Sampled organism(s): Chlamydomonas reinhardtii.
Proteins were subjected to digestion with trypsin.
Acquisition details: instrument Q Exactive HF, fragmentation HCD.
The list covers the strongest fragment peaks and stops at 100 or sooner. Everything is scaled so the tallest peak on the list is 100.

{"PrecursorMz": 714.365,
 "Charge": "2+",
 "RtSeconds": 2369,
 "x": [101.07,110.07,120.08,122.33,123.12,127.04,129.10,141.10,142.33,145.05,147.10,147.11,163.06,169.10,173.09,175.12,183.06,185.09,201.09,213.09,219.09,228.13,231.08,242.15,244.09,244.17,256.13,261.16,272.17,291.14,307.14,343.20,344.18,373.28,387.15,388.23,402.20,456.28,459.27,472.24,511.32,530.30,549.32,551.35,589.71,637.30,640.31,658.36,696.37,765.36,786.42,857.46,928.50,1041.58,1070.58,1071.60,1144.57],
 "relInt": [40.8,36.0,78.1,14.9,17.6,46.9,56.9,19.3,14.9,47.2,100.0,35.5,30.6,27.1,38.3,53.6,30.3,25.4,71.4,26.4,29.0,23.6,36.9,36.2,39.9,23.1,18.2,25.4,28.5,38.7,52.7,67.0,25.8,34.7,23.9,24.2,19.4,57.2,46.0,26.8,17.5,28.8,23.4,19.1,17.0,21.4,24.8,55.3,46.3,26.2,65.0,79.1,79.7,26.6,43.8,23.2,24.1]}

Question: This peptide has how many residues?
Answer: The peptide is 15 residues long.

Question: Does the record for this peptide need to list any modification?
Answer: No.

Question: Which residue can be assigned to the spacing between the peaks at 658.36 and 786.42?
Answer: The match is glutamine (Q): gap 128.06, residue mass 128.06.

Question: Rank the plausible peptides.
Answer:
1) AEADLAAQQAAAAAR 99%

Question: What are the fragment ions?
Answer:
mz,ion
928.50,y10+
857.46,y9+
201.09,b2+
786.42,y8+
658.36,y7+
175.12,y1+
459.27,y5+
101.07,Imm-Q
173.09,a2+
530.30,y6+
1041.58,y11+
388.23,y4+
387.15,b4+